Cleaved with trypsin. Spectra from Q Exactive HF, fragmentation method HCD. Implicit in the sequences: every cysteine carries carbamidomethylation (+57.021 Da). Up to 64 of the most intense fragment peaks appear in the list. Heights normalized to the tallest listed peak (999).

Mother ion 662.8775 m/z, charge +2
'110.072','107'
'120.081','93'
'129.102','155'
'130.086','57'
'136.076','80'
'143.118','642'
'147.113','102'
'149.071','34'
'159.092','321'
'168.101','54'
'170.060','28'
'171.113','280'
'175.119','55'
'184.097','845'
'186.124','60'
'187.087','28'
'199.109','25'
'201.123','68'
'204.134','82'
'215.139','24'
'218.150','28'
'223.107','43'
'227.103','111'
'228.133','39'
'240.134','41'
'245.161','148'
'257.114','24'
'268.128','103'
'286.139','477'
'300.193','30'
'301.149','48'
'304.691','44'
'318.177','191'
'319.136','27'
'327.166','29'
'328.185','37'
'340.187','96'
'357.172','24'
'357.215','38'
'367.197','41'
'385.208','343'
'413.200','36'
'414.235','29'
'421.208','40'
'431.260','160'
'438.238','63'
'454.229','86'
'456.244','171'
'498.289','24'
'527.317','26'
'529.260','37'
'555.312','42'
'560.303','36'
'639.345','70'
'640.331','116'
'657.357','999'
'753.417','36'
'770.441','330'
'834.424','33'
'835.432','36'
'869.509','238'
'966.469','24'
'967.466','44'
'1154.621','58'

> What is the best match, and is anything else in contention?
AVGK[Succinyl]VIPELNGK
ID confidence: 99%

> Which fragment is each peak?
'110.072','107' [?]
'120.081','93' [?]
'129.102','155' [y1-H2O+]
'130.086','57' [y1-NH3+]
'136.076','80' [?]
'143.118','642' [a2+]
'147.113','102' [y1+]
'149.071','34' [?]
'159.092','321' [?]
'168.101','54' [?]
'170.060','28' [?]
'171.113','280' [b2+]
'175.119','55' [?]
'184.097','845' [?]
'186.124','60' [y2-H2O+]
'187.087','28' [?]
'199.109','25' [internal PE-CO]
'201.123','68' [?]
'204.134','82' [y2+]
'215.139','24' [?]
'218.150','28' [?]
'223.107','43' [?]
'227.103','111' [internal PE]
'228.133','39' [b3+]
'240.134','41' [?]
'245.161','148' [?]
'257.114','24' [?]
'268.128','103' [?]
'286.139','477' [internal GK[Succinyl]]
'300.193','30' [internal K[Succinyl]V-CO]
'301.149','48' [y3-NH3+]
'304.691','44' [?]
'318.177','191' [y3+]
'319.136','27' [?]
'327.166','29' [?]
'328.185','37' [internal K[Succinyl]V]
'340.187','96' [internal IPE]
'357.172','24' [?]
'357.215','38' [?]
'367.197','41' [?]
'385.208','343' [internal VGK[Succinyl]]
'413.200','36' [?]
'414.235','29' [y4-NH3+]
'421.208','40' [?]
'431.260','160' [y4+]
'438.238','63' [b4-H2O+]
'454.229','86' [internal PELN]
'456.244','171' [b4+]
'498.289','24' [internal GK[Succinyl]VI]
'527.317','26' [a5+]
'529.260','37' [?]
'555.312','42' [b5+]
'560.303','36' [y5+]
'639.345','70' [y6-H2O+]
'640.331','116' [y6-NH3+]
'657.357','999' [y6+]
'753.417','36' [y7-NH3+]
'770.441','330' [y7+]
'834.424','33' [?]
'835.432','36' [?]
'869.509','238' [y8+]
'966.469','24' [?]
'967.466','44' [?]
'1154.621','58' [?]

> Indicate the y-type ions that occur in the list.
y1, y2, y3, y4, y5, y6, y7 and y8.